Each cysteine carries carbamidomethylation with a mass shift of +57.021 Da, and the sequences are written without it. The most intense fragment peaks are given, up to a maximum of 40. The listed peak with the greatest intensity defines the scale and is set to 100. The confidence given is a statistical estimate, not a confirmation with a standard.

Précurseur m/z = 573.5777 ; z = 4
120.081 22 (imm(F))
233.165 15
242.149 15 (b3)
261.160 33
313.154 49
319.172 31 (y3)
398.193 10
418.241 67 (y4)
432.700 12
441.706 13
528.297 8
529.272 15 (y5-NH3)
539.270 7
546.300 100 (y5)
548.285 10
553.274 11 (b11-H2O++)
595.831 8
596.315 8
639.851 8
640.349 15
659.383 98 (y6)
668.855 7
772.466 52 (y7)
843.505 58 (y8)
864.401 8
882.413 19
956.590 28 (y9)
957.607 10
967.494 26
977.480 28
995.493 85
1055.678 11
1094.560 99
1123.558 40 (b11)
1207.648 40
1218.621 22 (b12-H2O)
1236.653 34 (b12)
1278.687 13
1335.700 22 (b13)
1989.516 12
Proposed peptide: AGIPLGHEFNSLVLAILQVSGR (0.90)
Monoisotopic mass: 2290.2798 Da
Precursor error: +0.8 ppm
Explained intensity: 53%
Protein: Alkyl hydroperoxide reductase subunit F (ahpF, P66012)
Residues: 77-98
Species: Staphylococcus aureus
Residues whose order the peaks leave open: A1-I3, P4-S11, S20-R22

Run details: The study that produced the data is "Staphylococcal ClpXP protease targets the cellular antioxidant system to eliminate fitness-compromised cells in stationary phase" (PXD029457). Sample source (organism): Staphylococcus aureus. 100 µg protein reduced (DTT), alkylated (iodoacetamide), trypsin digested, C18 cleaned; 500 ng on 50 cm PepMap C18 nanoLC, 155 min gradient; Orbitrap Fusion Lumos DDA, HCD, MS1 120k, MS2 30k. The proteins underwent trypsin digestion. Mass spectrometer used: Orbitrap Fusion Lumos.